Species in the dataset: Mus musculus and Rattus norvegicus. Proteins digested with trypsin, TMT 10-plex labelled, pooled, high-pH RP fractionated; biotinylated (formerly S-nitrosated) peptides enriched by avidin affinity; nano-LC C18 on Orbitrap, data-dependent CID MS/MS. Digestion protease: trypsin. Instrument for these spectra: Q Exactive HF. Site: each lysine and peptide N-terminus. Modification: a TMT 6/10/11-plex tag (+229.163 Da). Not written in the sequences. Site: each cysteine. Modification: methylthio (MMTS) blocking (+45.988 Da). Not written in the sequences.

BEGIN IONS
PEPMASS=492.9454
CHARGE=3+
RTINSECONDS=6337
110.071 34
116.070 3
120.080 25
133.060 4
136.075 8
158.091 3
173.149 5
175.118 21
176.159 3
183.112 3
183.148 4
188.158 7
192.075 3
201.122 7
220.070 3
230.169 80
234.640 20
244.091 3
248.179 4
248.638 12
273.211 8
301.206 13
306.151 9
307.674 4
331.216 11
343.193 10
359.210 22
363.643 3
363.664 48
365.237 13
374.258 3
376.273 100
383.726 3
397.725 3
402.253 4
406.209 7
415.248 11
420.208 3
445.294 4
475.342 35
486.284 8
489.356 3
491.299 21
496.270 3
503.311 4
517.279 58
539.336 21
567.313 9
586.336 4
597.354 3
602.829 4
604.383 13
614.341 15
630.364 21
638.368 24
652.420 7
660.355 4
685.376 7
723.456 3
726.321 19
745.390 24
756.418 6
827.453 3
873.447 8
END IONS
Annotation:
376.273 → y1 +K
475.342 → y2 +V
604.383 → y3 +E
301.206 → b1 +A
402.253 → b2 +T
517.279 → b3 +D
630.364 → b4 +L
745.390 → b5 +D
873.447 → b6 +Q
273.211 → a1
374.258 → a2
230.169 → cleaved tag
Match: ATDLDQEVK
Confidence: almost certain
Molecular formula: C58[13C]8H111N13[15N]2O22
Bonds covered: 8 of 8
Measured neutral mass: 1475.814 Da